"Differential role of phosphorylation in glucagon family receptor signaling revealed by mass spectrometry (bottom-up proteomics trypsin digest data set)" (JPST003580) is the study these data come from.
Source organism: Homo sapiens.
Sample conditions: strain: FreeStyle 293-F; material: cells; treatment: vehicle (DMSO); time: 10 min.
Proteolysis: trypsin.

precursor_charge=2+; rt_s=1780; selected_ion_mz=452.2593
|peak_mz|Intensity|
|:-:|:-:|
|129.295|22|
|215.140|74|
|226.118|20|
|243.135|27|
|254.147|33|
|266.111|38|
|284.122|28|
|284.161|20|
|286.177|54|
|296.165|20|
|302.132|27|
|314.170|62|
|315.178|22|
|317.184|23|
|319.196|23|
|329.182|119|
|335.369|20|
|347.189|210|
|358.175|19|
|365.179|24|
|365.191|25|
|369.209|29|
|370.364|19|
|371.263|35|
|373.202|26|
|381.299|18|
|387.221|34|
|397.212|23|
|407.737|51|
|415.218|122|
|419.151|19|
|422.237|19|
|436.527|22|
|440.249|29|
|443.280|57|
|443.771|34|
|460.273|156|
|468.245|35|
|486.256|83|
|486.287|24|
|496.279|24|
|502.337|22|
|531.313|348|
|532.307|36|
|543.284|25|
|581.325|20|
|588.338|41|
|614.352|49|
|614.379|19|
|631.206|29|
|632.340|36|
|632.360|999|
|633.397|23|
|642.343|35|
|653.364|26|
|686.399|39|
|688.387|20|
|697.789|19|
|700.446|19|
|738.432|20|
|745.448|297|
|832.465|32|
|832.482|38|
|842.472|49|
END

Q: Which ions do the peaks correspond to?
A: 347.189 y3 +EAK | 460.273 y4 +L | 531.313 y5 +A | 632.360 y6 +T | 745.448 y7 +I | 832.482 y8 +S | 373.202 b4 | 329.182 y3-H2O | 614.352 y6-H2O | 407.737 y8-H2O 2+ | 254.147 b3-H2O | 215.140 internal-IT | 243.135 internal-LE | 286.177 internal-ITA | 314.170 internal-ALE | 415.218 internal-TALE

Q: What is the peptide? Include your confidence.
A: ASITALEAK
How sure: almost certain